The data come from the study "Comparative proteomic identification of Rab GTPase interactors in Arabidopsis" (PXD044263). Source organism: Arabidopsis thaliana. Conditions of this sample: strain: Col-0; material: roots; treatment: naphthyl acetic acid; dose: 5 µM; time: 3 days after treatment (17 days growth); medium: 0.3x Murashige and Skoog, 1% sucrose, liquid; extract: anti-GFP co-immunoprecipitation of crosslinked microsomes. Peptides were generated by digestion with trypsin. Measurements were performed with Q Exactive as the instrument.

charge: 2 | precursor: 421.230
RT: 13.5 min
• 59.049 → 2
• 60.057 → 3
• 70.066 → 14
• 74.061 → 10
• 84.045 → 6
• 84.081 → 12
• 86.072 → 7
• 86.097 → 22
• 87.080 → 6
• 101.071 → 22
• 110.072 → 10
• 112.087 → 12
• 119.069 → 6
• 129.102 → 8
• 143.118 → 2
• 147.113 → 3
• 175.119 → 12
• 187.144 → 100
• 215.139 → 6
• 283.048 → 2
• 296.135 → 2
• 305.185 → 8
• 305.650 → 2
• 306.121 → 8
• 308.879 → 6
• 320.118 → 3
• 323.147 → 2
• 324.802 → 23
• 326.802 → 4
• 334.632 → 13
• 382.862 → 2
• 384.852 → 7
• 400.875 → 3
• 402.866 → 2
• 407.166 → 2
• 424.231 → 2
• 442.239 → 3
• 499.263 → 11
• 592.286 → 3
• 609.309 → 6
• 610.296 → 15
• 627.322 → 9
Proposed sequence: TLQGHTGK
Certainty: very strong, 99%
Modifications: none
Monoisotopic mass: 840.4454 Da
Cleavages seen: 5 of 7
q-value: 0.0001
Residues whose order the peaks leave open: T1-L2, T6-G7
Explained peaks:
• 59.049 → 2 n/a
• 60.057 → 3 n/a
• 70.066 → 14 n/a
• 74.061 → 10 a1
• 84.045 → 6 imm Q-NH3
• 84.081 → 12 imm K-NH3
• 86.072 → 7 n/a
• 86.097 → 22 imm L/I
• 87.080 → 6 n/a
• 101.071 → 22 imm Q
• 110.072 → 10 imm H
• 112.087 → 12 n/a
• 119.069 → 6 n/a
• 129.102 → 8 y1-H2O
• 143.118 → 2 n/a
• 147.113 → 3 y1
• 175.119 → 12 n/a
• 187.144 → 100 a2
• 215.139 → 6 b2
• 283.048 → 2 n/a
• 296.135 → 2 internal GHT
• 305.185 → 8 y3
• 305.650 → 2 y6-NH3^2
• 306.121 → 8 n/a
• 308.879 → 6 n/a
• 320.118 → 3 n/a
• 323.147 → 2 internal QGH
• 324.802 → 23 n/a
• 326.802 → 4 n/a
• 334.632 → 13 n/a
• 382.862 → 2 n/a
• 384.852 → 7 n/a
• 400.875 → 3 n/a
• 402.866 → 2 n/a
• 407.166 → 2 n/a
• 424.231 → 2 y4-H2O
• 442.239 → 3 y4
• 499.263 → 11 y5
• 592.286 → 3 n/a
• 609.309 → 6 y6-H2O
• 610.296 → 15 y6-NH3
• 627.322 → 9 y6